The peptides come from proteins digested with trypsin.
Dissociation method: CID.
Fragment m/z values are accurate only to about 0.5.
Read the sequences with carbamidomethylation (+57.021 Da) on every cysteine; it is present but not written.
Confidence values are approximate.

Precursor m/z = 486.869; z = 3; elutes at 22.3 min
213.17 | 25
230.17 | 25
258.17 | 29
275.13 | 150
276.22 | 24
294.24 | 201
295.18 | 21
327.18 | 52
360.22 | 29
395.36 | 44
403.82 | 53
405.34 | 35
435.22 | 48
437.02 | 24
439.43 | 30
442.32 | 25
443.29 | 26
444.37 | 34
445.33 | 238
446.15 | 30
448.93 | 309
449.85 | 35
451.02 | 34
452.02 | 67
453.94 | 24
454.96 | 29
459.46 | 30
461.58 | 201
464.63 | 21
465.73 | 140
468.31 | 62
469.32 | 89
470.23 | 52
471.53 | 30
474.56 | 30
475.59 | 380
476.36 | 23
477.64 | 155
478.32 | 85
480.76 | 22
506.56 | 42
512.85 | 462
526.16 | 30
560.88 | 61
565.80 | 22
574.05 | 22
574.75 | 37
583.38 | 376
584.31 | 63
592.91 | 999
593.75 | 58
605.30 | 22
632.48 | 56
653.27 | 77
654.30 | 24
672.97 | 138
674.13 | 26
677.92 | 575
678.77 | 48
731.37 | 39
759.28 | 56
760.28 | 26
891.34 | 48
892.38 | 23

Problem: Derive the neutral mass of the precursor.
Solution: Result 1457.585 Da; calc: (m/z − 1.00728) × 3.

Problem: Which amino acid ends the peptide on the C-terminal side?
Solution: Lysine, K.

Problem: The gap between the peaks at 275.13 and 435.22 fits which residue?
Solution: The peaks are 160.09 apart, matching cysteine (C) with carbamidomethylation with residue mass 160.03.

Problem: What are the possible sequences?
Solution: {"NCCGASRPFDM[Oxidation]K": "confident"}

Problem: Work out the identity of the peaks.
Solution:
294.24 y2
653.27 y5
405.34 y6^2
448.93 y7^2
512.85 y9^2
592.91 y10^2
672.97 y11^2
275.13 b2
435.22 b3
583.38 b10^2
654.30 y5 M+1

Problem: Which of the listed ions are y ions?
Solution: y2, y5, y6, y7, y9, y10 and y11.

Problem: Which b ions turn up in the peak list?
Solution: b2, b3 and b10.